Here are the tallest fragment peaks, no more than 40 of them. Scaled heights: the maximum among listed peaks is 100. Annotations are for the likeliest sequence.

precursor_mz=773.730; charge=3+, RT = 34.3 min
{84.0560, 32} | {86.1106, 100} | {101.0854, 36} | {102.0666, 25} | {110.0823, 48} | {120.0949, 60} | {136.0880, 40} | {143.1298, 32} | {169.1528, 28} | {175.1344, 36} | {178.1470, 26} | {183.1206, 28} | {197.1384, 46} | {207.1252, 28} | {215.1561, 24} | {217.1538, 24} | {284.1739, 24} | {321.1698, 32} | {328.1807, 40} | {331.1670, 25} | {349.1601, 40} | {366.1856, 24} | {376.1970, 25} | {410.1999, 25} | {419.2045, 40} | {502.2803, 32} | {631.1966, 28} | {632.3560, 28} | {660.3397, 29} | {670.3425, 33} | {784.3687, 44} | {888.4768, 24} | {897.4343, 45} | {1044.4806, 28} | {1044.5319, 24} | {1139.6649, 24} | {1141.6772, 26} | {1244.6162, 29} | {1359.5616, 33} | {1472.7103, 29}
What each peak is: 419.20 y3-NH3, 670.34 y5, 784.37 y6, 897.43 y7, 1044.53 y8, 1244.62 y10, 1472.71 y12
Best candidate: GIQALNLHIDEAFLNSFNFR
Probability correct: 90%
Bonds covered: 6 of 19
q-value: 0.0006
Order not shown by the fragments: G1-H8, I9-D10, E11-A12, S16-R20

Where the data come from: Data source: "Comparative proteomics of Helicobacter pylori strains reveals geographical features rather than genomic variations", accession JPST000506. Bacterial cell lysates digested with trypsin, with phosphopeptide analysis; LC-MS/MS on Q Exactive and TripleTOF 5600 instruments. Sample conditions: organism: Helicobacter pylori. The digest was prepared with trypsin.